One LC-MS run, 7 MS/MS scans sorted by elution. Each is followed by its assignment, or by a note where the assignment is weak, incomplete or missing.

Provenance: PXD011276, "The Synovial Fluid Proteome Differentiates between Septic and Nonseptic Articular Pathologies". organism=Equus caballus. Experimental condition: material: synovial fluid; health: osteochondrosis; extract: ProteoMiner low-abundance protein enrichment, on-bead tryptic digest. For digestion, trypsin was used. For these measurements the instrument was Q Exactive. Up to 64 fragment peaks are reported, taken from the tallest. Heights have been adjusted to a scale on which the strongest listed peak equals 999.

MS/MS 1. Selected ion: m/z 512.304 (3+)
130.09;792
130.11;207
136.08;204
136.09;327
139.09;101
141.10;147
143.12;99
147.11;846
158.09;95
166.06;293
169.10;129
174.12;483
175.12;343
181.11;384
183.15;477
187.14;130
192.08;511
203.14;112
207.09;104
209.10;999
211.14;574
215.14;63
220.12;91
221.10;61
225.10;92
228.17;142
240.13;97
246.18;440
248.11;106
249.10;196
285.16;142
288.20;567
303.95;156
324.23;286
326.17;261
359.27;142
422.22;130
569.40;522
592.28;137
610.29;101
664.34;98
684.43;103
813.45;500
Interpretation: [Carbamidomethyl]-VQHSTLKDPLIVK - moderate, 70%
Neutral mass: 1533.890 Da
Fragment annotation:
130.09;792 (y1-NH3)
130.11;207 (?)
136.08;204 (?)
136.09;327 (?)
139.09;101 (?)
141.10;147 (?)
143.12;99 (?)
147.11;846 (y1)
158.09;95 (?)
166.06;293 (?)
169.10;129 (?)
174.12;483 (?)
175.12;343 (?)
181.11;384 (?)
183.15;477 (?)
187.14;130 (?)
192.08;511 (?)
203.14;112 (?)
207.09;104 (?)
209.10;999 (?)
211.14;574 (?)
215.14;63 (?)
220.12;91 (?)
221.10;61 (?)
225.10;92 (?)
228.17;142 (y2-H2O)
240.13;97 (?)
246.18;440 (y2)
248.11;106 (?)
249.10;196 (?)
285.16;142 (b2)
288.20;567 (?)
303.95;156 (?)
324.23;286 (int. PLI)
326.17;261 (int. DPL)
359.27;142 (y3)
422.22;130 (b3)
569.40;522 (y5)
592.28;137 (b5-H2O)
610.29;101 (b5)
664.34;98 (?)
684.43;103 (y6)
813.45;500 (?)

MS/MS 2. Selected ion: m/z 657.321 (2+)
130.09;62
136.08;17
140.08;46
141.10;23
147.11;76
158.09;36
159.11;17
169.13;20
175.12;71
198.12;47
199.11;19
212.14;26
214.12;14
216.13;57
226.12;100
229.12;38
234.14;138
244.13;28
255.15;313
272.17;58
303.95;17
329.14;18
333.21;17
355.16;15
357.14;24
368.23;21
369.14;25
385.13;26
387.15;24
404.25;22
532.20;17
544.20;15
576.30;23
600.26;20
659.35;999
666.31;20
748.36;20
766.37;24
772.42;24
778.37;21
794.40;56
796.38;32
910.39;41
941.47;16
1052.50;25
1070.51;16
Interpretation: GSVEFPVGDAVSK with a sodium ion in place of a proton (+21.982 Da); the site is not settled - high, 90%
Neutral mass: 1312.627 Da
Fragment annotation:
130.09;62 (y1-NH3)
136.08;17 (?)
140.08;46 (?)
141.10;23 (?)
147.11;76 (y1)
158.09;36 (?)
159.11;17 (?)
169.13;20 (?)
175.12;71 (?)
198.12;47 (?)
199.11;19 (?)
212.14;26 (?)
214.12;14 (?)
216.13;57 (a3)
226.12;100 (b3-H2O)
229.12;38 (?)
234.14;138 (y2)
244.13;28 (b3)
255.15;313 (?)
272.17;58 (?)
303.95;17 (?)
329.14;18 (?)
333.21;17 (y3)
355.16;15 (b4-H2O)
357.14;24 (?)
368.23;21 (?)
369.14;25 (?)
385.13;26 (?)
387.15;24 (?)
404.25;22 (y4)
532.20;17 (?)
544.20;15 (?)
576.30;23 (?)
600.26;20 (?)
659.35;999 (?)
666.31;20 (?)
748.36;20 (?)
766.37;24 (?)
772.42;24 (?)
778.37;21 (?)
794.40;56 (y8)
796.38;32 (?)
910.39;41 (b9)
941.47;16 (y9)
1052.50;25 (y10-H2O)
1070.51;16 (y10)

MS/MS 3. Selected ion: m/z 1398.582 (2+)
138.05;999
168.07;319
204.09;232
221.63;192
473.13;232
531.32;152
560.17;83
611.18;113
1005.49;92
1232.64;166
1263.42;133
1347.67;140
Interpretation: C[Pyro-carbamidomethyl]AEESC[Carbamidomethyl]FMHQADDKVTEEDRLDK - very low, 35%
Neutral mass: 2795.149 Da
Fragment annotation:
138.05;999 (?)
168.07;319 (?)
204.09;232 (?)
221.63;192 (?)
473.13;232 (b4)
531.32;152 (y4)
560.17;83 (b5)
611.18;113 (?)
1005.49;92 (y8)
1232.64;166 (y10)
1263.42;133 (b10)
1347.67;140 (y11)

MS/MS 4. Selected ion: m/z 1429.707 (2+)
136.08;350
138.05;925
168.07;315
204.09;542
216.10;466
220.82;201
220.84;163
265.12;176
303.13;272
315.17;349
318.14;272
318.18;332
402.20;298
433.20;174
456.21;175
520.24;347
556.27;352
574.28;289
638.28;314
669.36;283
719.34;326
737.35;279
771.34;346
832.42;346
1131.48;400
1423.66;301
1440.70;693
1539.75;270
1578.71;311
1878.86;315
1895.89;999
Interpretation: YTASSQVLLPSGDVPLVC[Carbamidomethyl]TVNHSN[Deamidated]GNK - high, 85%
Calculated monoisotopic mass: 2857.3916 Da | Backbone bonds with an ion: 11 of 26 | Neutral mass: 2857.399 Da | Order not fixed by the main ion series: Y1-T2, A3-Q6, P10-D13, P15-V17, C18-V20, N21-H22, G25-K27
Fragment annotation:
136.08;350 (Imm-Y)
138.05;925 (?)
168.07;315 (?)
204.09;542 (?)
216.10;466 (int. SQ)
220.82;201 (?)
220.84;163 (?)
265.12;176 (b2)
303.13;272 (int. SSQ)
315.17;349 (int. SQV)
318.14;272 (b3-H2O)
318.18;332 (y3)
402.20;298 (int. SSQV)
433.20;174 (y4)
456.21;175 (int. PSGDV)
520.24;347 (y5)
556.27;352 (?)
574.28;289 (?)
638.28;314 (b6)
669.36;283 (?)
719.34;326 (b7-H2O)
737.35;279 (b7)
771.34;346 (y7)
832.42;346 (b8-H2O)
1131.48;400 (y10)
1423.66;301 (y13-NH3)
1440.70;693 (y13)
1539.75;270 (y14)
1578.71;311 (?)
1878.86;315 (y18-NH3)
1895.89;999 (y18)

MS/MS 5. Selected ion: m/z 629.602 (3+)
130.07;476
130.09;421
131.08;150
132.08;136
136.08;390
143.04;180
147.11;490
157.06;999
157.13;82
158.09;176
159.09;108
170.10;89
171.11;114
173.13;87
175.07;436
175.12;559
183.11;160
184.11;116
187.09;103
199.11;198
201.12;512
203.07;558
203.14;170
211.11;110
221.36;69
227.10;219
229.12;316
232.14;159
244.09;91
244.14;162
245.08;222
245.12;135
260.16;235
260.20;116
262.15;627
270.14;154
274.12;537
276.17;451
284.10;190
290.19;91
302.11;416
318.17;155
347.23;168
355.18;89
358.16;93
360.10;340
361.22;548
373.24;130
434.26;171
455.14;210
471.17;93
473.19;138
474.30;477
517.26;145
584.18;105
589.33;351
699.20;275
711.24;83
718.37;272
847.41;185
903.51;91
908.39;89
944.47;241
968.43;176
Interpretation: SDLDEDIMPEEDIVSR with an aluminium ion in place of three protons (+23.958 Da); the site is not settled - high, 90%
Neutral mass: 1885.784 Da
Fragment annotation:
130.07;476 (?)
130.09;421 (?)
131.08;150 (?)
132.08;136 (?)
136.08;390 (?)
143.04;180 (?)
147.11;490 (?)
157.06;999 (?)
157.13;82 (?)
158.09;176 (y1-NH3)
159.09;108 (?)
170.10;89 (?)
171.11;114 (?)
173.13;87 (?)
175.07;436 (a2)
175.12;559 (y1)
183.11;160 (?)
184.11;116 (?)
187.09;103 (?)
199.11;198 (?)
201.12;512 (?)
203.07;558 (b2)
203.14;170 (?)
211.11;110 (?)
221.36;69 (?)
227.10;219 (?)
229.12;316 (?)
232.14;159 (?)
244.09;91 (?)
244.14;162 (y2-H2O)
245.08;222 (?)
245.12;135 (y2-NH3)
260.16;235 (?)
260.20;116 (?)
262.15;627 (y2)
270.14;154 (?)
274.12;537 (?)
276.17;451 (?)
284.10;190 (?)
290.19;91 (?)
302.11;416 (?)
318.17;155 (?)
347.23;168 (?)
355.18;89 (?)
358.16;93 (int. EDI)
360.10;340 (?)
361.22;548 (y3)
373.24;130 (?)
434.26;171 (?)
455.14;210 (b4)
471.17;93 (int. PEED)
473.19;138 (?)
474.30;477 (y4)
517.26;145 (?)
584.18;105 (b5)
589.33;351 (y5)
699.20;275 (b6)
711.24;83 (?)
718.37;272 (y6)
847.41;185 (y7)
903.51;91 (?)
908.39;89 (?)
944.47;241 (y8)
968.43;176 (?)

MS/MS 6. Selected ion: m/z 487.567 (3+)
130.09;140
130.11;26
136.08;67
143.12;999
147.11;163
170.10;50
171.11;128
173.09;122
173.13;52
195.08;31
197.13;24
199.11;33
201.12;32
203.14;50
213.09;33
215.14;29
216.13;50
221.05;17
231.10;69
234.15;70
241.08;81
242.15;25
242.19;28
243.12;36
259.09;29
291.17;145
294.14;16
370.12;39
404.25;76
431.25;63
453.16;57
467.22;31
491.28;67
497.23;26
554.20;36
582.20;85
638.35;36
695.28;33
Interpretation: GIEEELQFSLGSK and an aluminium ion in place of three protons (+23.958 Da), position not fixed by the fragments - high, 90%
Neutral mass: 1459.679 Da
Fragment annotation:
130.09;140 (y1-NH3)
130.11;26 (?)
136.08;67 (?)
143.12;999 (a2)
147.11;163 (y1)
170.10;50 (?)
171.11;128 (b2)
173.09;122 (?)
173.13;52 (int. SL-CO)
195.08;31 (?)
197.13;24 (?)
199.11;33 (?)
201.12;32 (int. SL)
203.14;50 (?)
213.09;33 (?)
215.14;29 (?)
216.13;50 (y2-H2O)
221.05;17 (?)
231.10;69 (int. EE-CO)
234.15;70 (y2)
241.08;81 (int. EE-H2O)
242.15;25 (int. LQ)
242.19;28 (?)
243.12;36 (?)
259.09;29 (int. EE)
291.17;145 (y3)
294.14;16 (?)
370.12;39 (?)
404.25;76 (y4)
431.25;63 (?)
453.16;57 (b4)
467.22;31 (?)
491.28;67 (y5)
497.23;26 (?)
554.20;36 (a5)
582.20;85 (b5)
638.35;36 (y6)
695.28;33 (b6)

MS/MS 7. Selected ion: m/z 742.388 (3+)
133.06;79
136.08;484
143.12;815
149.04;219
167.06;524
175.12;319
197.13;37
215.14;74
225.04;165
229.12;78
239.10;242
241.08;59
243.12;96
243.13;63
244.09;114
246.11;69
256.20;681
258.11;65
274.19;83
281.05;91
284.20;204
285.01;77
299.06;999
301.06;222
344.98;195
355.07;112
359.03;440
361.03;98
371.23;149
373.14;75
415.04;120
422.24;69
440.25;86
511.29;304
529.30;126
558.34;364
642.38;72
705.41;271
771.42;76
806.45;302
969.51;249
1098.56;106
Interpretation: [Carbamidomethyl]-LISSALELDQEYTFGQVVR - moderate, 70%
Neutral mass: 2224.142 Da
Fragment annotation:
133.06;79 (?)
136.08;484 (Imm-Y)
143.12;815 (a1)
149.04;219 (?)
167.06;524 (?)
175.12;319 (y1)
197.13;37 (?)
215.14;74 (int. LE-CO)
225.04;165 (?)
229.12;78 (int. LD)
239.10;242 (?)
241.08;59 (?)
243.12;96 (?)
243.13;63 (int. LE)
244.09;114 (int. DQ)
246.11;69 (int. SSA)
256.20;681 (a2)
258.11;65 (int. QE)
274.19;83 (y2)
281.05;91 (?)
284.20;204 (b2)
285.01;77 (?)
299.06;999 (?)
301.06;222 (?)
344.98;195 (?)
355.07;112 (?)
359.03;440 (?)
361.03;98 (?)
371.23;149 (b3)
373.14;75 (int. DQE)
415.04;120 (?)
422.24;69 (?)
440.25;86 (b4-H2O)
511.29;304 (b5-H2O)
529.30;126 (b5)
558.34;364 (y5)
642.38;72 (b6)
705.41;271 (y6)
771.42;76 (b7)
806.45;302 (y7)
969.51;249 (y8)
1098.56;106 (y9)